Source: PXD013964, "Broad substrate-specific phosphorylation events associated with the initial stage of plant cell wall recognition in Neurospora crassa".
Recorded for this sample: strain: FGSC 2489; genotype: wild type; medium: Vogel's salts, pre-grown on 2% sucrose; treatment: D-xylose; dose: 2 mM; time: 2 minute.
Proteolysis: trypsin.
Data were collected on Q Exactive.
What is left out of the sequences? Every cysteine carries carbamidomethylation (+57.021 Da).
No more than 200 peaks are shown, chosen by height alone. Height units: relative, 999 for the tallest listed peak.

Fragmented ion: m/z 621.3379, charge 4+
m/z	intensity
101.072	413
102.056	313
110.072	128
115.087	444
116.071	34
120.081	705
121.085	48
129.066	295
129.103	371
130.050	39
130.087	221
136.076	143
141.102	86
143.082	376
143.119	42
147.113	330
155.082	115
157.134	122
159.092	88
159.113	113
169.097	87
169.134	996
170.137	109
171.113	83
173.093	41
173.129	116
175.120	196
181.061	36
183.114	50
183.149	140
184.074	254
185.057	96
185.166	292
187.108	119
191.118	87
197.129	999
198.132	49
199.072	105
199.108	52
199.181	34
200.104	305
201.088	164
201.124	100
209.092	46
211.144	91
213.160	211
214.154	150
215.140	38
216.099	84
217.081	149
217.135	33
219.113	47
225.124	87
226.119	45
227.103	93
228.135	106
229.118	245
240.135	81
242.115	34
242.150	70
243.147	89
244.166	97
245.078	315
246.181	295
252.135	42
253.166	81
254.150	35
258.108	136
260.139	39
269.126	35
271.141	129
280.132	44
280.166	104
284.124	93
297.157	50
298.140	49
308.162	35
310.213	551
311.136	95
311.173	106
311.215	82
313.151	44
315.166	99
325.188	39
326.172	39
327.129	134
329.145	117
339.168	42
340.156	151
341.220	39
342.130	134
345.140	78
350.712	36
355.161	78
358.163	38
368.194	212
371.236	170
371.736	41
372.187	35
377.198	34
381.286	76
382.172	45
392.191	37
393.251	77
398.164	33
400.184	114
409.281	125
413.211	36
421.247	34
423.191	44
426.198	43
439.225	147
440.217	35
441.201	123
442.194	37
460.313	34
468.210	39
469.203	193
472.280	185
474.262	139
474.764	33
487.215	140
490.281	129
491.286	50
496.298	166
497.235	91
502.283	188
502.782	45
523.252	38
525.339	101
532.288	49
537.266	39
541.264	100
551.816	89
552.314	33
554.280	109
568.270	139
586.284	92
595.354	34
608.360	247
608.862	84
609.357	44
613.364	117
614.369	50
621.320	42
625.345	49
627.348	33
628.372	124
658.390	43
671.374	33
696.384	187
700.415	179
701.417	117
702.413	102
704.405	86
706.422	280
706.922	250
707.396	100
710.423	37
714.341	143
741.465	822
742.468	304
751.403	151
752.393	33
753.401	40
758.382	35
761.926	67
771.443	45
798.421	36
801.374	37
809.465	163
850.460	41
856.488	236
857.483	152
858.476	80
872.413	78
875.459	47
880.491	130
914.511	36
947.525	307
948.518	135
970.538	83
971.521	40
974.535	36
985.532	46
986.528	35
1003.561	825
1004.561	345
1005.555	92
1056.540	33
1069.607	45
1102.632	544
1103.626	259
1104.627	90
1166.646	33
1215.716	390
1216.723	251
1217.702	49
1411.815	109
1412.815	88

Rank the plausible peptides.
AAGAESVQIDEPVLVFDLRPEVK
Probability correct: 0.99

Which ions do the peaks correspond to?
Q immonium = 101.072, E immonium = 102.056, a2 = 115.087, F immonium = 120.081, F immonium iso1 = 121.085, y1-H2O = 129.103, y1-NH3 = 130.087, b2 = 143.082, y1 = 147.113, b3 = 200.104, a4 = 243.147, y2 = 246.181, GAE internal = 258.108, b4 = 271.141, SVQ-H2O internal = 297.157, EPV-H2O internal = 308.162, PVL internal = 310.213, PVL internal iso1 = 311.215, SVQ internal = 315.166, EPV internal = 326.172, AGAE internal = 329.145, VQI internal = 341.220, DEP internal = 342.130, GAES internal = 345.140, IDE internal = 358.163, y6^2 = 371.236, y6^2 iso1 = 371.736, a5 = 372.187, b5-H2O = 382.172, b5 = 400.184, PVLV internal = 409.281, DEPV internal = 441.201, b6-H2O = 469.203, y4 = 472.280, b6 = 487.215, y8^2 = 502.283, y8^2 iso1 = 502.782, FDLR internal = 532.288, y9^2 = 551.816, y9^2 iso1 = 552.314, b7-H2O = 568.270, b7 = 586.284, y10^2 = 608.360, y10^2 iso1 = 608.862, y5 = 628.372, PVLVFD internal = 671.374, y12^2 = 706.422, y12^2 iso1 = 706.922, b8 = 714.341, y6 = 741.465, y6 iso1 = 742.468, y7 = 856.488, y8 = 1003.561, y8 iso1 = 1004.561, y9 = 1102.632, y9 iso1 = 1103.626, y9 iso2 = 1104.627, y10 = 1215.716, y10 iso1 = 1216.723

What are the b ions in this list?
b2, b3, b4, b5, b6, b7 and b8.

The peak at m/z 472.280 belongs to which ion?
m/z 472.280 = y4; the last 4 residues (PEVK), charge 1+.